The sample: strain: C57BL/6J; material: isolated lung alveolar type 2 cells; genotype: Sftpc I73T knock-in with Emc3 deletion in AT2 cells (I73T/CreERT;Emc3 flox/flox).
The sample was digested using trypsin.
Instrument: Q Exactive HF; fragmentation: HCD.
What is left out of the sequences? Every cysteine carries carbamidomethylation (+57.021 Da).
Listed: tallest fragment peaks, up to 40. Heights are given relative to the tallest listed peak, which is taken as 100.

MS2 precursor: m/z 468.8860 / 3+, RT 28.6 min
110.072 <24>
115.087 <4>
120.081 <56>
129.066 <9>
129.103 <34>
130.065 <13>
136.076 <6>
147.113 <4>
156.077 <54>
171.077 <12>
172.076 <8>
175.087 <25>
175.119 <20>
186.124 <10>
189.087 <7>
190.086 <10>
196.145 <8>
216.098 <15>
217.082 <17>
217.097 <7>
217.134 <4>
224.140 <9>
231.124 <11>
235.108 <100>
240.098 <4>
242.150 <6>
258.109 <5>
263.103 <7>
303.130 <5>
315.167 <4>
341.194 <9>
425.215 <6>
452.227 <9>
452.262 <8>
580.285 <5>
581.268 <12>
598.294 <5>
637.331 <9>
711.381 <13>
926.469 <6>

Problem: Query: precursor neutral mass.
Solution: 1403.636 Da. Working: subtract the proton mass 1.00728 from the m/z, then multiply by 3.

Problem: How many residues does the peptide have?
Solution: Its length is 12 residues.

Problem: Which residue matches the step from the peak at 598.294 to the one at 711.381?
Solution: The residue matching the gap of 113.087 is leucine or isoleucine (L/I), residue mass 113.084.

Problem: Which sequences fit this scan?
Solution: DFTDSQLQEGKH
Match probability: 99%

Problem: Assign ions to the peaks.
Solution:
immonium H: 110.072
immonium F: 120.081
y1: 156.077
internal-GK: 186.124
internal-TD-CO: 189.087
internal-SQ: 216.098
internal-TD: 217.082
a2: 235.108
internal-QE-H2O: 240.098
internal-QL: 242.150
internal-QE: 258.109
b2: 263.103
internal-EGK: 315.167
y3: 341.194
y4-H2O: 452.227
y5-H2O: 580.285
y5-NH3: 581.268
y5: 598.294
y6: 711.381
y8: 926.469

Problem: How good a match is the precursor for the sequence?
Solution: Calc. m/z 468.8845, error +3.2 ppm.

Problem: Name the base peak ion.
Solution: m/z 235.108 is assigned as a2, that is, the first 2 residues (DF), charge 1+, minus CO.

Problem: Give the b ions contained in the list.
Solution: b2.